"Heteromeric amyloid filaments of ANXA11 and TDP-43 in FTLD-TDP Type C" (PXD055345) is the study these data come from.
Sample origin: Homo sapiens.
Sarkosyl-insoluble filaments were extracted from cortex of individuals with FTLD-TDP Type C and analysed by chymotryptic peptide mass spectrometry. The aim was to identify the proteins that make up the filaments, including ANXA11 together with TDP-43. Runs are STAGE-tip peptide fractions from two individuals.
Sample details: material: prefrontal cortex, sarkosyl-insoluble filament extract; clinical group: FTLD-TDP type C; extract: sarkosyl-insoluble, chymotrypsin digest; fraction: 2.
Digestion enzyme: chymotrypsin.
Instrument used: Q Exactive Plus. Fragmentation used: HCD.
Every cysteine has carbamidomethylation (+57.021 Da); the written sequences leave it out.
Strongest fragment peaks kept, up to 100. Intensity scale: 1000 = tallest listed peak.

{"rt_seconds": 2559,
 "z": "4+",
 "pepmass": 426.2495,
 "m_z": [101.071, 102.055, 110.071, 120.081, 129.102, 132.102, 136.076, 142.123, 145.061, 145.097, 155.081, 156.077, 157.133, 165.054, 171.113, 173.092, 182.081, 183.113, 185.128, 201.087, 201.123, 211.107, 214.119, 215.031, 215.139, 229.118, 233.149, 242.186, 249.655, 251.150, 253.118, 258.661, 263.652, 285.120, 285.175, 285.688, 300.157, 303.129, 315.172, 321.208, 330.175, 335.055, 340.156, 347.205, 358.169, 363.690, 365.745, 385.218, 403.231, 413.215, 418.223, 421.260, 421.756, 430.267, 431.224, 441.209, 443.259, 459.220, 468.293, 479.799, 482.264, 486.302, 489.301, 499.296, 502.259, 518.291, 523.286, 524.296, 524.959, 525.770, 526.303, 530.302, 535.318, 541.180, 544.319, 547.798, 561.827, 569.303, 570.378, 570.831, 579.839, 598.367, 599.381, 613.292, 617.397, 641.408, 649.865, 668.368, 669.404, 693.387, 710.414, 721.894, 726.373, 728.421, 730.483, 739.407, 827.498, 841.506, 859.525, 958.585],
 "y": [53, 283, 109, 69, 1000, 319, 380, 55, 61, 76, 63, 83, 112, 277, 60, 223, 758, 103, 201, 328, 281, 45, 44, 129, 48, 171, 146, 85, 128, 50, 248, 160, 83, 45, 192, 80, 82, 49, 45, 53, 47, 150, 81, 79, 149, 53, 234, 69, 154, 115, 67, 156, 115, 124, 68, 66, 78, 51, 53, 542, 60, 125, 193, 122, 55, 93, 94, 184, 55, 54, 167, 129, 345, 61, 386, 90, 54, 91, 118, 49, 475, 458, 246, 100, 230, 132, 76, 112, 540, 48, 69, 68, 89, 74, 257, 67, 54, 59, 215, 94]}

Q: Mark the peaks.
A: E immonium (102.055), y1 (132.102), y2-H2O (215.139), y2 (233.149), b2 (242.186), b6-H2O^2 (263.652), internal AEV (300.157), internal GSGT (303.129), internal KGSG (330.175), b8-H2O^2 (363.690), y7^2 (365.745), y8-H2O^2 (421.260), y8-NH3^2 (421.756), y8^2 (430.267), b5 (443.259), y9^2 (479.799), y5 (489.301), b16^3 (524.296), b6-H2O (526.303), y16^3 (530.302), y10-H2O^2 (535.318), y11-H2O^2 (570.831), y11^2 (579.839), y6-H2O (599.381), y6 (617.397), y13-H2O^2 (649.865), y14-H2O^2 (693.387), y15-H2O^2 (721.894), b8-H2O (726.373), y7 (730.483), y8-H2O (841.506), y8 (859.525), y9 (958.585)

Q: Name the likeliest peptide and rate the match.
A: IKGSGTAEVELKKGATL, 99%

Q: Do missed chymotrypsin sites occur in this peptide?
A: The chain stayed uncut after L11, which makes 1.

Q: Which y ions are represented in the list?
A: y1, y2, y5, y6, y7, y8, y9, y11 and y16.

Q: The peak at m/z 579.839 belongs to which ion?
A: The peak at m/z 579.839 is the ion y11^2, which here means the last 11 residues (AEVELKKGATL), charge 2+.

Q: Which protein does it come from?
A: Pyruvate kinase PKM (PKM, P14618), residues 124 to 140.